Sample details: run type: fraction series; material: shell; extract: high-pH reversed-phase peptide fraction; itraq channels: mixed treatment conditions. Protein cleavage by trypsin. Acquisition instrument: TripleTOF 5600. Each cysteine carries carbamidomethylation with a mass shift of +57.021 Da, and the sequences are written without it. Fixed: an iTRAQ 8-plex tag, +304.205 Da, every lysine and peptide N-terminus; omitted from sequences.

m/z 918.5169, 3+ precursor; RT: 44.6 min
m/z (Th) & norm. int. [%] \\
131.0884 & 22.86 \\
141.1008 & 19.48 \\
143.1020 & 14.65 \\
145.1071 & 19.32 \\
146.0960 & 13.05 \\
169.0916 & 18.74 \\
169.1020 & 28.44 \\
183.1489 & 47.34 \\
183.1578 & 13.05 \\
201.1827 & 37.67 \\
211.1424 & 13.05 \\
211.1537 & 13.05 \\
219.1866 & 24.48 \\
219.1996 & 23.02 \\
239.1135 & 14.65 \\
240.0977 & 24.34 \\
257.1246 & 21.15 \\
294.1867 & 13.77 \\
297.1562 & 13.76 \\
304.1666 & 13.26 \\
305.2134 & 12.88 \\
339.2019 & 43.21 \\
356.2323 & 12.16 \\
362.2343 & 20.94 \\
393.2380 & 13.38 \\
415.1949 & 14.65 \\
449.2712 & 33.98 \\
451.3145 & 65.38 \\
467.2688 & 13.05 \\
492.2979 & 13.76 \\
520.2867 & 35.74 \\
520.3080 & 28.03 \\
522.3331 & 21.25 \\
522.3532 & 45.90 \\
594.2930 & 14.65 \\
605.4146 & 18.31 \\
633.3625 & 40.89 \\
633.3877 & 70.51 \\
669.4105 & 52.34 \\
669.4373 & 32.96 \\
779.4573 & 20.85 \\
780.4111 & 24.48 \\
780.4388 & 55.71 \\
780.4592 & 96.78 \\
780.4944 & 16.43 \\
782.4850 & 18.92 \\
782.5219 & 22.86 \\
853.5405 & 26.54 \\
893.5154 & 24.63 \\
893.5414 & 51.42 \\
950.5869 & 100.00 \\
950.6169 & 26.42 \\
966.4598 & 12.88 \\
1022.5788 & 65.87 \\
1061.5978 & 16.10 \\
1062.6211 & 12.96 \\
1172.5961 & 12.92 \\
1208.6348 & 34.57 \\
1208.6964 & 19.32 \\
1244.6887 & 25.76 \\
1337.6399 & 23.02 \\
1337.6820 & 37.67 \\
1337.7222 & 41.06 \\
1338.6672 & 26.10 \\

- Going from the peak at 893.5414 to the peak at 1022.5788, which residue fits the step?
  Spacing 129.0374 -> glutamate (E), residue mass 129.0426.

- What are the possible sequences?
  GSALFIEGEEPIQQPAIFAK [99%]

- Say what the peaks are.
  y1 = 451.31, y2 = 522.35, y3 = 669.41, y4 = 782.52, y5 = 853.54, y6 = 950.59, b1 = 362.23, b2 = 449.27, b3 = 520.31, b4 = 633.39, b5 = 780.46, b6 = 893.54, b7 = 1022.58, b9 = 1208.63, b10 = 1337.68, b8-H2O = 1061.60, int. PI-CO = 183.15, int. PI = 211.14, int. QQ = 257.12, int. QPA = 297.16, int. PIQ = 339.20, whole tag = 305.21

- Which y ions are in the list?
  y1, y2, y3, y4, y5 and y6.